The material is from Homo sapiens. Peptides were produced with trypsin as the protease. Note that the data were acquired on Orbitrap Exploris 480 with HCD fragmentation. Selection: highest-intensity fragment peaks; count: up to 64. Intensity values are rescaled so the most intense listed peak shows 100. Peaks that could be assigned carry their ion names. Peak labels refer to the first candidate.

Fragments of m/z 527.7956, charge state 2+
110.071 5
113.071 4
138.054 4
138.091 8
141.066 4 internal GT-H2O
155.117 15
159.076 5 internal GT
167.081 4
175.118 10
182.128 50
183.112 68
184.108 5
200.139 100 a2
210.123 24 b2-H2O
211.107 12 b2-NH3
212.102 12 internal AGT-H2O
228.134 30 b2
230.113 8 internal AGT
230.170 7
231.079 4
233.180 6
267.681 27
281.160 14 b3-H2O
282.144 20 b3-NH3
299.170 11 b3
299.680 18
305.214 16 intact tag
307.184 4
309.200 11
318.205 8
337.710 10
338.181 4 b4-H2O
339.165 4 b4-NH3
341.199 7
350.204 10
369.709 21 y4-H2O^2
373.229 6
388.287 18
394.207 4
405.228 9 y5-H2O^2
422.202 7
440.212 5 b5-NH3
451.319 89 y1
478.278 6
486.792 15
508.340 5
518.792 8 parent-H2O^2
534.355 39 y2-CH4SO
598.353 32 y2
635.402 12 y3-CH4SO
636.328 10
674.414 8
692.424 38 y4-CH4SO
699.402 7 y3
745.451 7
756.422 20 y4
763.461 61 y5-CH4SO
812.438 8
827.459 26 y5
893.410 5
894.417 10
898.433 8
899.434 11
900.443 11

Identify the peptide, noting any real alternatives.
{"QVAGTM[Oxidation]K[TMTpro]": "99%"}

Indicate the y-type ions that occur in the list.
y1, y2, y3, y4 and y5.